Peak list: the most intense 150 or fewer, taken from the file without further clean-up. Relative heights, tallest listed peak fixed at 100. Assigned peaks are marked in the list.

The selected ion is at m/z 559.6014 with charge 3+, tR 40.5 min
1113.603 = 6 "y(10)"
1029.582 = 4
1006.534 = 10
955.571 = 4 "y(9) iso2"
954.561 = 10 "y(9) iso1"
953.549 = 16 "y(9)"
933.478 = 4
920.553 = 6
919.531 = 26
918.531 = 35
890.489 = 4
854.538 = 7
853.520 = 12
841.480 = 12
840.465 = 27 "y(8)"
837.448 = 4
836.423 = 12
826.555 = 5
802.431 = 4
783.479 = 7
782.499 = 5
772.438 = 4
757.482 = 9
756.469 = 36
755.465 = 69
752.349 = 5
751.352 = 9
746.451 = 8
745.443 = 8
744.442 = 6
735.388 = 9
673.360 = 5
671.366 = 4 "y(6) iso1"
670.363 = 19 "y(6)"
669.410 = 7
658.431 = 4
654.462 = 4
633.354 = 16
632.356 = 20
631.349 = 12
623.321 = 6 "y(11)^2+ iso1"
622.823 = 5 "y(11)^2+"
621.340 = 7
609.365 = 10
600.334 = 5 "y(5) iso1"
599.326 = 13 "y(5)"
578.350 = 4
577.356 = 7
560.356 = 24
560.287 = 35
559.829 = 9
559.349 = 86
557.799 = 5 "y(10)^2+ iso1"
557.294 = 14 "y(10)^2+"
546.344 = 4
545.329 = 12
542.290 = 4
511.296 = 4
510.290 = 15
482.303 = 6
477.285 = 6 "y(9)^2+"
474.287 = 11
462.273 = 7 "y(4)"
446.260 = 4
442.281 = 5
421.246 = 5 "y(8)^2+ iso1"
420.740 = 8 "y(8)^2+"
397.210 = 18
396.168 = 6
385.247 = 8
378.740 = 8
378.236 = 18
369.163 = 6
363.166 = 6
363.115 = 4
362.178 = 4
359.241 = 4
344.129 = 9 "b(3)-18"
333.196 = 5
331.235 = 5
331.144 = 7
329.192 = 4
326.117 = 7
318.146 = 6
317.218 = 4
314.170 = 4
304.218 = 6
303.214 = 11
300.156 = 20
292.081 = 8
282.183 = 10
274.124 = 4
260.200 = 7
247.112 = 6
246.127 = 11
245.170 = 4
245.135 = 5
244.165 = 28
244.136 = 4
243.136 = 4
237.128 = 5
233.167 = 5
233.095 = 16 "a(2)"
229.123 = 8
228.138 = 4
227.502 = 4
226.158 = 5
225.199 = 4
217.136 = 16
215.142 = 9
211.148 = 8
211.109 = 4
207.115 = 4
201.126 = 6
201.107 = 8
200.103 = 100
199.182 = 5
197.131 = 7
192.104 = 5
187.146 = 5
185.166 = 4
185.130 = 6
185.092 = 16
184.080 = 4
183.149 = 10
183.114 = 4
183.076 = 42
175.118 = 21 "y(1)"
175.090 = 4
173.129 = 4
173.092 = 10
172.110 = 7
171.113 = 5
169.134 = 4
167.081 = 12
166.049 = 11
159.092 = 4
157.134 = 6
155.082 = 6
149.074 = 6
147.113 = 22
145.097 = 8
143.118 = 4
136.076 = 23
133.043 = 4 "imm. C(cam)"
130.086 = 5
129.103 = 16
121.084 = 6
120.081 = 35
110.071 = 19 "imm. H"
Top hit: EMTAMC[Carbamidomethyl]LGLAHSLSR (near certain, 99%)
Modifications: carbamidomethylation on C6
Molecular formula: C68H117N21O22S3
Observed mass: 1675.782 Da
Order taken from the database: E1-A4, G8-L9, S12-S14
Likely also present: AQYPIADLVK (2+), giving y(1) (147.11), b(2) (200.10), b(3) (363.17), y(5) (545.33), y(7) (755.47), y(8) (918.53)

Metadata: The sample derives from Bos taurus. The proteins underwent trypsin digestion. Spectra were recorded on Q Exactive HF using HCD fragmentation.